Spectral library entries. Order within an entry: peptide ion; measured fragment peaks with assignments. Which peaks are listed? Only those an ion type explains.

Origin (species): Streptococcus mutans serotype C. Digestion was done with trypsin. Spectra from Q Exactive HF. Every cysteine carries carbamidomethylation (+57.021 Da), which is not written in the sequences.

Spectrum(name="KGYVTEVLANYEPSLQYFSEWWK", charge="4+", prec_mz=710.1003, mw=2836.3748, msms=[(250.116, 16, "int(NY-CO)"), (278.113, 17, "int(NY)"), (284.197, 10, "int(VLA)"), (293.113, 7, "int(YE)"), (333.190, 33, "y2"), (373.166, 7, "int(WW)"), (403.162, 7, "int(SEW)"), (407.157, 10, "int(NYE)"), (426.234, 24, "int(PSLQ)"), (448.253, 7, "b4"), (519.270, 27, "y3"), (648.316, 8, "y4"), (678.345, 51, "b6"), (735.349, 58, "y5"), (749.418, 7, "a7"), (777.413, 100, "b7"), (882.415, 49, "y6"), (890.496, 48, "b8"), (961.524, 23, "b9"), (1045.472, 54, "y7"), (1075.580, 34, "b10"), (1156.511, 10, "y8-NH3"), (1238.619, 10, "b11"), (1367.661, 24, "b12"), (1368.662, 26, "b12 isotope"), (1470.695, 23, "y11")])
Confidence in the match: very strong

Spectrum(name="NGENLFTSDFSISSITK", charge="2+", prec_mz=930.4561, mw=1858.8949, msms=[(147.113, 19, "y1"), (172.071, 28, "b2"), (228.135, 28, "int(NL)"), (248.160, 23, "y2"), (284.086, 22, "b3-NH3"), (301.113, 50, "b3"), (398.131, 19, "b4-NH3"), (415.157, 25, "b4"), (448.276, 22, "y4"), (511.216, 18, "b5-NH3"), (528.240, 25, "b5"), (535.308, 52, "y5"), (648.396, 14, "y6"), (735.426, 25, "y7"), (882.502, 26, "y8"), (997.512, 20, "y9"), (1084.555, 52, "y10"), (1185.600, 100, "y11"), (1314.650, 17, "y12-H2O"), (1332.669, 89, "y12"), (1445.738, 19, "y13"), (1559.785, 17, "y14")])
Confidence in the match: very strong